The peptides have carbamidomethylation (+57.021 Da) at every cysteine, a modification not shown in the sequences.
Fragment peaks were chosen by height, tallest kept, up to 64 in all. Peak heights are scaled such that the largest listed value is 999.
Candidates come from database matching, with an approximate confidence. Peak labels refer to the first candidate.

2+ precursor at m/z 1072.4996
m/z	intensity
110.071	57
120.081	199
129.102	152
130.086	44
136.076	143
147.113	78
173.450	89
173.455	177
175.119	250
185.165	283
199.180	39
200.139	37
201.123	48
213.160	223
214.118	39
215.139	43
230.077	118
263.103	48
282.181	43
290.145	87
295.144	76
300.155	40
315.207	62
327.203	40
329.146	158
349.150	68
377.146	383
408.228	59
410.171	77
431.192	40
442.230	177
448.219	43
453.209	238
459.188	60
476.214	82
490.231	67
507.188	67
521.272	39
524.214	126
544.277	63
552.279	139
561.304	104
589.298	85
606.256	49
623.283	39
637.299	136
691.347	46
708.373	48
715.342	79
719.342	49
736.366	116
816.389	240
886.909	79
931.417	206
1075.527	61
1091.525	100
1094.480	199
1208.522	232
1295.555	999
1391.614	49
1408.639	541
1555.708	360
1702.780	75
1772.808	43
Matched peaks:
175.119  y1
290.145  y2
453.209  y3
552.279  y4
715.342  y5
816.389  y6
931.417  y7
1094.480  y8
1208.522  y9
1295.555  y10
1408.639  y11
1555.708  y12
1702.780  y13
213.160  b2
327.203  b3
442.230  b4
589.298  b5
736.366  b6
1391.614  y11-NH3
719.342  b6-NH3
185.165  a2
561.304  a5
708.373  a6
201.123  internal-IS
214.118  internal-VN
230.077  internal-ND
263.103  internal-DF
295.144  internal-FF
329.146  internal-VND
377.146  internal-NDF
408.228  internal-FFI
410.171  internal-DFF
476.214  internal-VNDF
524.214  internal-NDFF
120.081  immonium F
136.076  immonium Y
Suggested sequence: IVNDFFISNYDTYVYDR
Chance of being right: 99%
Modified residues: none
Chemical formula: C100H138N22O31
Residues the ladder does not order: I1-V2

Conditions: Species in the dataset: Sulfurospirillum multivorans and Sulfurospirillum cavolei NBRC 109482. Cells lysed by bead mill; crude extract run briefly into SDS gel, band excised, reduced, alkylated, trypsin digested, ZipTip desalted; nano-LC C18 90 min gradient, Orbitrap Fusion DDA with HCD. Sample details: material: cells; extract: crude extract, short SDS gel cleanup. Protein cleavage by trypsin. Run on Orbitrap Fusion, fragmented with HCD.